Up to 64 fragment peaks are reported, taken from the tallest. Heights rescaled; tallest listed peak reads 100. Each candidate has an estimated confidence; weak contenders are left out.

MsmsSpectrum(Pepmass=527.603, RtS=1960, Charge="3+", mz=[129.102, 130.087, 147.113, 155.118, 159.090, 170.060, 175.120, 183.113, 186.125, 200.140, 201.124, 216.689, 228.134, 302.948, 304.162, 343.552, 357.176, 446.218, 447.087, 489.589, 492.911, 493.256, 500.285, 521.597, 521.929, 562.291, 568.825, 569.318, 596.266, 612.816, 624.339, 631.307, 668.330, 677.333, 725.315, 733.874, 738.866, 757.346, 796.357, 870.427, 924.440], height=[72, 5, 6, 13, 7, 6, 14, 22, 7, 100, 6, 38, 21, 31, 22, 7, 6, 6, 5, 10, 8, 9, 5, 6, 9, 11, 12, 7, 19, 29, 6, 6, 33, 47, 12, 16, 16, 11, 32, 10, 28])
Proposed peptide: NLETAKKAEYEER
Confidence: firm, 99%
PTMs: none; Elemental formula: C67H109N19O25; Explained intensity: 56%; Bond coverage: 10 of 12
Labelled peaks: y1 at 175.120; a2 at 200.140; b2 at 228.134; y2 at 304.162; b3 at 357.176; y12^3+ at 489.589; precursor-H2O^3+ at 521.597; precursor-NH3^3+ at 521.929; y9^2+ at 562.291; y4 at 596.266; y10^2+ at 612.816; y11-H2O^2+ at 668.330; y11^2+ at 677.333; y5 at 725.315; y12^2+ at 733.874; y6 at 796.357; y7 at 924.440

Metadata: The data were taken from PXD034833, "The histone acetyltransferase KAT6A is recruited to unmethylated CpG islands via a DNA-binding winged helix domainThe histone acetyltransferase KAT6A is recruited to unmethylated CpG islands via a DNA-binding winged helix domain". The sample originates from Homo sapiens. Affinity purification–mass spectrometry to identify interaction partners of the histone acetyltransferase KAT6A. FLAG-HA-tagged wild-type KAT6A, a winged helix WH1 KQ-AA DNA-binding mutant and a FLAG-HA-GFP control were stably expressed in HEK293 cells and immunoprecipitated, in biological triplicates. Conditions of this sample: strain: HEK293; material: cells; extract: FLAG immunoprecipitation. The digestion used trypsin. Fragmentation was carried out by HCD, with Q Exactive HF as the instrument.